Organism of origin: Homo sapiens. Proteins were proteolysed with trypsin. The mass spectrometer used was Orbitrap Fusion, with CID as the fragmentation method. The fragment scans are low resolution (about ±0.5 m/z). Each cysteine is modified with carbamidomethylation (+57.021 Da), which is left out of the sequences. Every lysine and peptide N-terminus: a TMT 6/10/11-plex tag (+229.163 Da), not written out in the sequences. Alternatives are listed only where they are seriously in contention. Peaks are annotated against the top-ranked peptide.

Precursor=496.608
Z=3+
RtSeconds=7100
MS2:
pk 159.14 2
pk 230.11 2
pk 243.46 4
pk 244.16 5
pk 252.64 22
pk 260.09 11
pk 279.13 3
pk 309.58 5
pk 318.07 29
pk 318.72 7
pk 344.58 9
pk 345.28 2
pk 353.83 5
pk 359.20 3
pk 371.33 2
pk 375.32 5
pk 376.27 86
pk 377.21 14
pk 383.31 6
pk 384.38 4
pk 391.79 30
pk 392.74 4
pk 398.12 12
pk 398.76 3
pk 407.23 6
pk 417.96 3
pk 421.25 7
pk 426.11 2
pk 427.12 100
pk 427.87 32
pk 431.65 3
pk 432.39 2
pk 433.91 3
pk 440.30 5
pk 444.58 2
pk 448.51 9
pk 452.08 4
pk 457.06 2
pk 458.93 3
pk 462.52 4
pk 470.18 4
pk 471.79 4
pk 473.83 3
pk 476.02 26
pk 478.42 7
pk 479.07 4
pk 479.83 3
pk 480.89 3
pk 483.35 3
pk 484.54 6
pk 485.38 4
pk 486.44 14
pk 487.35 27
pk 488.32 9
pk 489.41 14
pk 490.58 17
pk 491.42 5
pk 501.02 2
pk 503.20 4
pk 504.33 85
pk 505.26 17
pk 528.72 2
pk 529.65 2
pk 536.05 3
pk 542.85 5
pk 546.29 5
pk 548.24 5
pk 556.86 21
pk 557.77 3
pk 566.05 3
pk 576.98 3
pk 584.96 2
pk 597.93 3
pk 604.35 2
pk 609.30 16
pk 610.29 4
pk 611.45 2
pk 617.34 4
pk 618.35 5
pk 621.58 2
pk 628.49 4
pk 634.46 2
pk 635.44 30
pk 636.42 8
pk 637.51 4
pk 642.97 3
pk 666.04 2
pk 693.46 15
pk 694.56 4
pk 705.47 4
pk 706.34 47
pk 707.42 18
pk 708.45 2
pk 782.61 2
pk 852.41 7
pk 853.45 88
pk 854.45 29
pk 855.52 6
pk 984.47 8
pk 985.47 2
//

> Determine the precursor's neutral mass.
Computed: 1486.802 Da. Method: (m/z − 1.00728) × 3.

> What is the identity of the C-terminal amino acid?
Lysine, written K.

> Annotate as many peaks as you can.
y1 (376.27), y2 (504.33), y2^2 (252.64), y3 (635.44), y4^2 (391.79), b5 (706.34), b7 (984.47), b8^2 (556.86), y1-17 (359.20), y2-17 (487.35), b4^2 or y3^2 (318.07), b6^2 or y5^2 (427.12), y5 or b6 (853.45), precursor-18^3 (490.58), y1 13C (377.21), y2-17 13C (488.32), y2 13C (505.26), y3 13C (636.42), b5 13C (707.42), b7 13C (985.47)

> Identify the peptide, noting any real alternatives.
GNFSAFMQK
Confidence in the match: 98%

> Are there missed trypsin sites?
Count: 0.